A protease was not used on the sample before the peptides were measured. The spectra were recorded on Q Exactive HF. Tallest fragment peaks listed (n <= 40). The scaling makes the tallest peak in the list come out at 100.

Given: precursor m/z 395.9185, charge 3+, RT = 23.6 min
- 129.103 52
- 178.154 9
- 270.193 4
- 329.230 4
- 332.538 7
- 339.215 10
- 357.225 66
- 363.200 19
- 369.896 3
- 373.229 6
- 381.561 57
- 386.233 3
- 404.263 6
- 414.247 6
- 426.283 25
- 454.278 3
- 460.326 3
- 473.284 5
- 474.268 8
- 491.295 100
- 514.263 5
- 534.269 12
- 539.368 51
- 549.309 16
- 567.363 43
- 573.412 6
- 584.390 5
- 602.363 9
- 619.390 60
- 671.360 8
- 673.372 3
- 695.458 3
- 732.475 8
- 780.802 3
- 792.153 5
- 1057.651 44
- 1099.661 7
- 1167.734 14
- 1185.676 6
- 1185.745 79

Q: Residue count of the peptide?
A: Its length is 10 residues.

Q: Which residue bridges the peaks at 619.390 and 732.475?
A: Gap 113.085: leucine or isoleucine (L/I), residue mass 113.084.

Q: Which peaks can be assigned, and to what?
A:
m/z 129.103: y1-H2O+
m/z 270.193: b2+
m/z 329.230: a3+
m/z 339.215: b3-H2O+
m/z 357.225: b3+
m/z 404.263: y3+
m/z 426.283: a4+
m/z 454.278: b4+
m/z 473.284: y4-H2O+
m/z 474.268: y4-NH3+
m/z 491.295: y4+
m/z 539.368: a5+
m/z 567.363: b5+
m/z 602.363: y5-NH3+
m/z 619.390: y5+
m/z 695.458: b6+
m/z 732.475: y6+
m/z 1185.745: prec+

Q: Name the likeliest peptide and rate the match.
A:
  RLSPLKSTRK 99%

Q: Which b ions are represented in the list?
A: b2, b3, b4, b5 and b6.